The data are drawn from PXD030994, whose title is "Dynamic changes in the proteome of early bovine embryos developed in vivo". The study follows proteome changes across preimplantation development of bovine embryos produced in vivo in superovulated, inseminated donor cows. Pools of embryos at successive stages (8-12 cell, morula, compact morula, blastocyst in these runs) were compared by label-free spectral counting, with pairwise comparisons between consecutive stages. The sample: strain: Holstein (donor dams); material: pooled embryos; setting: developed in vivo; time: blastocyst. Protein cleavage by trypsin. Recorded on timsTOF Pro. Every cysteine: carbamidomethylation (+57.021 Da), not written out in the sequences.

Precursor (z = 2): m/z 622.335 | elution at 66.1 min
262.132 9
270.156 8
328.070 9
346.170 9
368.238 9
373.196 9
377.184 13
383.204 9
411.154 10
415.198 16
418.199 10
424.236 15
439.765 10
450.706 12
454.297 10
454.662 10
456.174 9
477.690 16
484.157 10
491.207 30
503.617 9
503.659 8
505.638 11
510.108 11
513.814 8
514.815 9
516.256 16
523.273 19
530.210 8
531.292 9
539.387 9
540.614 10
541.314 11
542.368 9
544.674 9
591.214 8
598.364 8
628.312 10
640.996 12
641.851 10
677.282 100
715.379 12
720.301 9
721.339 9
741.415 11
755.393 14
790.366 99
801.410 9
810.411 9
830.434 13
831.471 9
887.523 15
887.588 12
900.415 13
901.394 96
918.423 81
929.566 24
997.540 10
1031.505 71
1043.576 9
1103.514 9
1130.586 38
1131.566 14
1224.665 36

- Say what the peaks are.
  450.706 is y7-18^2, 454.297 is b4, 491.207 is y4, 516.256 is y8^2, 677.282 is y5, 790.366 is y6, 900.415 is y7-18, 901.394 is y7-17, 918.423 is y7, 1031.505 is y8

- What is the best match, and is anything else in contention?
  1. LVIQIWDNDK - 99%

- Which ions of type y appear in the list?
  y4, y5, y6, y7 and y8.

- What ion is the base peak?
  The signal at m/z 677.282 is annotated y5: the last 5 residues (WDNDK), charge 1+.

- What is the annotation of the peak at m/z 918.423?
  m/z 918.423 is identified as y7, representing the last 7 residues (QIWDNDK), charge 1+.